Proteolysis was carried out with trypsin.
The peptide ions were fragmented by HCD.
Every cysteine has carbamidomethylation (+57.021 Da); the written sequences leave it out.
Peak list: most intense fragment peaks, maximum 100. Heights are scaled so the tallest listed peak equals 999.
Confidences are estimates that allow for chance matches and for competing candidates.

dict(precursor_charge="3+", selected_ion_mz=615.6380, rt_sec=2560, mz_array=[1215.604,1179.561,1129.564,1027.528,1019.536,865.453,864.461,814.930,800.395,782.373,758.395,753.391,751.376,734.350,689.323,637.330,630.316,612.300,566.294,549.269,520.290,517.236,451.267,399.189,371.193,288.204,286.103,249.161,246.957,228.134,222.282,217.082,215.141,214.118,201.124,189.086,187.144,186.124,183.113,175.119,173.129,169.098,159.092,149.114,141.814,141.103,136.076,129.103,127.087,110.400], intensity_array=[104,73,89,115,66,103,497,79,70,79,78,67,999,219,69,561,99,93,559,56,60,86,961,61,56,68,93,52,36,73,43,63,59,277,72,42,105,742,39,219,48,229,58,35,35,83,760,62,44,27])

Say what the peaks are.
175.119 y1 +R | 288.204 y2 +I | 451.267 y3 +Y | 566.294 y4 +N[Deamidated] | 637.330 y5 +A | 751.376 y6 +N | 864.461 y7 +I | 1027.528 y8 +Y | 1215.604 y10 +ST | 214.118 b2 +NV | 630.316 b6 | 549.269 y4-NH3 | 734.350 y6-NH3 | 612.300 b6-H2O | 186.124 a2 | 173.129 int(VT-CO) | 183.113 int(VT-H2O) | 189.086 int(ST) | 201.124 int(VT) | 217.082 int(TD) | 228.134 int(IN) | 136.076 Imm-Y

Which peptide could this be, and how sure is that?
NVTDSLSTYINAN[Deamidated]YIR
Confidence in the match: very strong, 99%
Other candidates: n/a

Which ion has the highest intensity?
You are looking at y6 at m/z 751.376, which corresponds to the last 6 residues (NANYIR), charge 1+.

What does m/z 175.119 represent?
That peak, m/z 175.119, is y1: the last residue (R), charge 1+.

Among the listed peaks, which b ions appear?
b2 and b6.

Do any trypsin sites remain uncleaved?
Zero.